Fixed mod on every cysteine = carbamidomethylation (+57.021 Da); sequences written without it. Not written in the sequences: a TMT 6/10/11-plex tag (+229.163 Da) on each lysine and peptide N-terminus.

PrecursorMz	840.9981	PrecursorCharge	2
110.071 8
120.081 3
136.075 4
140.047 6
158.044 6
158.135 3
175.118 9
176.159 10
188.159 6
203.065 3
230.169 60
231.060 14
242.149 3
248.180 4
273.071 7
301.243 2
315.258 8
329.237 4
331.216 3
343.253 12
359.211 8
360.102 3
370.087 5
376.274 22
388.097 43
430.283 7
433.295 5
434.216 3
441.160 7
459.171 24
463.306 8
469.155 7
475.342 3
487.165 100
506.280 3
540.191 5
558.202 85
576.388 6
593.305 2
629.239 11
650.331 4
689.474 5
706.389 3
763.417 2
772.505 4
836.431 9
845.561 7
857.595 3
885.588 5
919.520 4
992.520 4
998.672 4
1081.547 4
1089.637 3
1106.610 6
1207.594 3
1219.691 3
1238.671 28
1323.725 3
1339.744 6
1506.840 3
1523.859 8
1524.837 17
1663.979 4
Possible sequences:
1) ISYQDGVLLSK (prob. 0.90)
Modifications: only the fixed ones; Chemical formula: C71[13C]8H131N15[15N]2O22; Monoisotopic mass: 1679.9864 Da; Matched intensity: 22%; Cleavages seen: 7 of 10; Protein: small monomeric GTPase (NEMVEDRAFT_v1g201388, A7RSB1); Order not shown by the fragments: Y3-D5, G6-V7
Annotation: {"136.075": "Imm-Y", "230.169": "intact tag", "315.258": "a1", "343.253": "b1", "376.274": "y1", "430.283": "b2", "463.306": "y2", "576.388": "y3", "689.474": "y4", "836.431": "b5", "845.561": "y6", "992.520": "b7"}

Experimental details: This sample is of Nematostella vectensis origin. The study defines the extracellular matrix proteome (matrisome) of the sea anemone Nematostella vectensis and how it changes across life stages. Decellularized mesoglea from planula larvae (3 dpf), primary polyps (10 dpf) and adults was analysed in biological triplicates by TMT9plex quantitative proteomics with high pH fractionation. Sample conditions: material: decellularized mesoglea (extracellular matrix). Digestion enzyme: trypsin. Spectra were acquired on Q Exactive.